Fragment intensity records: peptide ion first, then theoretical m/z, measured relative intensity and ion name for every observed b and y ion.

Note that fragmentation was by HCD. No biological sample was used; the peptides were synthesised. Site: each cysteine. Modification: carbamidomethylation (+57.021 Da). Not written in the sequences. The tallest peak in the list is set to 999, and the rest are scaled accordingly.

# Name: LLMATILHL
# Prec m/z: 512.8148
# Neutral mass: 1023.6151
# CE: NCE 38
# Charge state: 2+
Product m/z, RA, Annotation
227.175, 400, b2
269.161, 999, y2
382.245, 230, y3
495.329, 50, y4
530.301, 60, b5
596.377, 70, y5
667.414, 180, y6
798.454, 170, y7
END

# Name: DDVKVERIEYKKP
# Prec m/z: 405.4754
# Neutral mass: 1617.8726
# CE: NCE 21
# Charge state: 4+
Product m/z, RA, Annotation
116.071, 268, y1
231.061, 227, b2
244.166, 51, y2
268.166, 566, y4²⁺
311.855, 31, y7³⁺
372.261, 21, y3
387.892, 165, y9³⁺
430.591, 330, y10³⁺
463.614, 999, y11³⁺
467.279, 31, y7²⁺
501.956, 669, y12³⁺
531.801, 103, y8²⁺
542.785, 350, b9²⁺
581.335, 247, y9²⁺
645.382, 72, y10²⁺
688.364, 31, b11²⁺
694.917, 51, y11²⁺
END

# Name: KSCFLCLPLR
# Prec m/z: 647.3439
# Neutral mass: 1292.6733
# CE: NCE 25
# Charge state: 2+
Product m/z, RA, Annotation
175.119, 190, y1
216.134, 160, b2
376.165, 110, b3
385.256, 320, y3
498.340, 180, y4
523.233, 90, b4
539.780, 130, y8²⁺
583.296, 100, y9²⁺
636.317, 200, b5
658.370, 519, y5
771.455, 380, y6
796.348, 80, b6
909.432, 180, b7
918.523, 280, y7
1078.554, 340, y8
1119.569, 100, b9
1165.586, 999, y9
END